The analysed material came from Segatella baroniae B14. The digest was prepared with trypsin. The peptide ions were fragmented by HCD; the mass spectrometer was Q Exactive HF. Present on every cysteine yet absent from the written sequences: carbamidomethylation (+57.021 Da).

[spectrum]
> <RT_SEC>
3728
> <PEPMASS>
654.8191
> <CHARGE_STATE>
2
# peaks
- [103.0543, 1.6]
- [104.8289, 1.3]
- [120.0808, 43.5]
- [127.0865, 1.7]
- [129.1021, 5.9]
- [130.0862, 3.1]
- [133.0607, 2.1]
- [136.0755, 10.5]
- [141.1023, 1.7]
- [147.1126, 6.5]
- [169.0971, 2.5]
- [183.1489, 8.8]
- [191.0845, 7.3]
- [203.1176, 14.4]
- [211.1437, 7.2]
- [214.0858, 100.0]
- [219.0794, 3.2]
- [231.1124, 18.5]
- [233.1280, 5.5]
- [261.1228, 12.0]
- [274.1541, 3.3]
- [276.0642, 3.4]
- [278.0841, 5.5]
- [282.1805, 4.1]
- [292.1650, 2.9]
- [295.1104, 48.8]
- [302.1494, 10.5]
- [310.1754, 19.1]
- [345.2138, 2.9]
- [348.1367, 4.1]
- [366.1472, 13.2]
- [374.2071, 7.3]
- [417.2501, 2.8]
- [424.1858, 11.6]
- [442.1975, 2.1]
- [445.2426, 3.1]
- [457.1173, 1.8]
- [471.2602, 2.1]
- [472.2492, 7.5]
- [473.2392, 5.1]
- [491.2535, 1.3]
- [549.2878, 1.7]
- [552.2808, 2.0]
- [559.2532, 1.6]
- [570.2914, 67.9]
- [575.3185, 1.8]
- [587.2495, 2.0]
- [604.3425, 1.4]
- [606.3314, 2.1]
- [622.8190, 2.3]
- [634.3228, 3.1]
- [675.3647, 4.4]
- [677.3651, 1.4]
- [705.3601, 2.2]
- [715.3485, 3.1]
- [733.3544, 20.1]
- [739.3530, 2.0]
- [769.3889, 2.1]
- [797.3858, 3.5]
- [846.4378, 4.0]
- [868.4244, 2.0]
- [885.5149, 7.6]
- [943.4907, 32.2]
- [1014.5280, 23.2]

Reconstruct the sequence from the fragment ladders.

The neutral mass of the precursor (m/z 654.8191, 2+) is 1307.624 Da.

With water plus a proton (19.018) as the starting point, the y ladder from the C-terminus reads:
y1 147.1126: +128.0948 = K
y2 310.1754: +163.0628 = Y
y3 473.2392: +163.0638 = Y
y4 570.2914: +97.0522 = P
y5 733.3544: +163.0630 = Y
y6 846.4378: +113.0834 = L/I
y7 943.4907: +97.0529 = P
y8 1014.5280: +71.0373 = A
From: last y ion; to: whole peptide (MH+); difference: 294.10 = a gap that could be F + M(+15.99), or M + Y

With a proton (1.007) as the starting point, the b ladder from the N-terminus reads:
b2 295.1104: +294.1031 = a gap that could be F + M(+15.99), or M + Y
b3 366.1472: +71.0368 = A
b? 739.3530: +373.2058 = a gap, not read here

That gives {294.1031}APLYPYYK; these steps do not settle the rest. Read L as L or I.

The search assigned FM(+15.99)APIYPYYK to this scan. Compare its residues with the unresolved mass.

- FM(+15.99): calculated 294.104, observed 294.1031
The peptide's calculated mass is 1307.626 Da.

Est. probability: 99%
Fragment annotation: [(120.0808, "imm. F"), (129.1021, "y1-18"), (130.0862, "y1-17"), (136.0755, "imm. Y"), (141.1023, "int. AP-28"), (147.1126, "y1"), (169.0971, "int. AP"), (183.1489, "int. PI-28"), (191.0845, "int. M(+15.99)A-28"), (211.1437, "int. PI"), (219.0794, "int. M(+15.99)A"), (231.1124, "b2-64"), (233.1280, "int. YP-28"), (261.1228, "int. YP"), (282.1805, "int. API"), (292.1650, "y2-18"), (295.1104, "b2"), (302.1494, "b3-64"), (310.1754, "y2"), (348.1367, "b3-18"), (366.1472, "b3"), (374.2071, "int. PIY"), (424.1858, "int. YPY"), (445.2426, "int. APIY"), (471.2602, "int. PIYP"), (472.2492, "y7^2"), (473.2392, "y3"), (552.2808, "y4-18"), (570.2914, "y4"), (587.2495, "int. YPYY"), (622.8190, "parent-64^2"), (634.3228, "int. PIYPY"), (733.3544, "y5"), (739.3530, "b6"), (797.3858, "int. PIYPYY"), (846.4378, "y6"), (943.4907, "y7"), (1014.5280, "y8")]